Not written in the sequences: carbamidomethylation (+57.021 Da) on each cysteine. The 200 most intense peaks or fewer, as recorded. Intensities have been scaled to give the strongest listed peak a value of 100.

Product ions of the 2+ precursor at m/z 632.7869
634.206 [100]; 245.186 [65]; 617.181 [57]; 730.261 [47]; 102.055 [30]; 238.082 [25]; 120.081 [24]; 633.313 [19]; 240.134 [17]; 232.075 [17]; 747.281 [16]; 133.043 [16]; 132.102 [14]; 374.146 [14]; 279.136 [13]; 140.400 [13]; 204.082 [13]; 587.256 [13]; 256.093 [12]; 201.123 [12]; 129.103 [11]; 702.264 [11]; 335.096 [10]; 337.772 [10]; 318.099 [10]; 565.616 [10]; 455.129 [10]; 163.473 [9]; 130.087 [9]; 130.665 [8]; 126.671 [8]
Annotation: y1 132.102 | y2 245.186 | b2 232.075 | b7 747.281 | b6-NH3 617.181 | b7-NH3 730.261 | a1 133.043 | a2 204.082 | internal-SL 201.123 | imm. E 102.055
Peptide candidates:
1. CACGNALEGSLL (confidence 90%)
Modified residues: only the fixed ones; Theoretical neutral mass: 1263.5588 Da; Precursor error: +0.4 ppm; Matched intensity: 45%; Bonds covered: 4 of 11; From protein: Purine nucleoside phosphorylase (NVIE_017220, A0A060HR46); Protein positions: 253-264; Taxon: Nitrososphaera viennensis; Precursor neutral mass: 1263.559 Da

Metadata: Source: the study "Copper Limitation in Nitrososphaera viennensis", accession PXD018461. The sample was taken from Nitrososphaera viennensis EN76. Sample conditions: strain: EN76; material: cells; treatment: copper limitation (TETA chelator); time: 13 days; extract: TRIzol protein extract. Proteolysis: trypsin. These spectra were measured on Q Exactive Plus. Multiply charged fragments may be listed at their singly charged m/z, since the data were charge-deconvoluted.